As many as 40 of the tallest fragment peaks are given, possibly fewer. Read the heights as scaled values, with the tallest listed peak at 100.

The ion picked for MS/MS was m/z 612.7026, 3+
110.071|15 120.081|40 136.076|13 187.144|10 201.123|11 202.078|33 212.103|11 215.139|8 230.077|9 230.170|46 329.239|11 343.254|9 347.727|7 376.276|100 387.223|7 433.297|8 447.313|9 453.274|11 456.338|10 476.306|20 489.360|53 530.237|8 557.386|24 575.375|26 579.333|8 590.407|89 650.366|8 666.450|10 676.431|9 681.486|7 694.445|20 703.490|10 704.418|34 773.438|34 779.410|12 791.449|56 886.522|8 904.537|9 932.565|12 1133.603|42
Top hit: [TMT6plex]-VFVESIGGDITIK[TMT6plex]
Certainty: high, 99%
Mass error: +2.7 ppm | Share of listed intensity explained: 72% | Backbone bonds with an ion: 10 of 12 | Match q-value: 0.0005 | Protein match: AAA family ATPase (AOB46_13940, A0A0N0ZUK8) | Residues: 207-219 | Measured neutral mass: 1835.086 Da | Order not fixed by the main ion series: G7-D9
Peak annotations:
110.071|15 [?] 120.081|40 [immonium F] 136.076|13 [?] 187.144|10 [int IT-CO] 201.123|11 [int SI] 202.078|33 [?] 212.103|11 [?] 215.139|8 [int IT] 230.077|9 [int GGD] 230.170|46 [cleaved tag] 329.239|11 [b1] 343.254|9 [?] 347.727|7 [?] 376.276|100 [y1] 387.223|7 [?] 433.297|8 [?] 447.313|9 [?] 453.274|11 [?] 456.338|10 [?] 476.306|20 [b2] 489.360|53 [y2] 530.237|8 [?] 557.386|24 [?] 575.375|26 [b3] 579.333|8 [?] 590.407|89 [y3] 650.366|8 [?] 666.450|10 [?] 676.431|9 [?] 681.486|7 [?] 694.445|20 [?] 703.490|10 [y4] 704.418|34 [b4] 773.438|34 [b5-H2O] 779.410|12 [?] 791.449|56 [b5] 886.522|8 [b6-H2O] 904.537|9 [b6] 932.565|12 [y7] 1133.603|42 [b9]

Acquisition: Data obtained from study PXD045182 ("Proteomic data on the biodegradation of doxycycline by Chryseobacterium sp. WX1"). Source species: Chryseobacterium sp. P567. A doxycycline-degrading bacterium, Chryseobacterium sp. WX1, was studied to understand the molecular basis of doxycycline degradation. Cells were grown in triplicate in degradation medium with or without doxycycline (50 mg/L) for 24 h, and proteomes were compared by TMT-labelled quantitative proteomics, with the pooled TMT sample fractionated into 14 runs. Sample details: strain: WX1; material: cells; time: 24 h; medium: doxycycline degradation medium. The protease here was trypsin. The mass spectrometer used was Orbitrap Exploris 480, with HCD as the fragmentation method.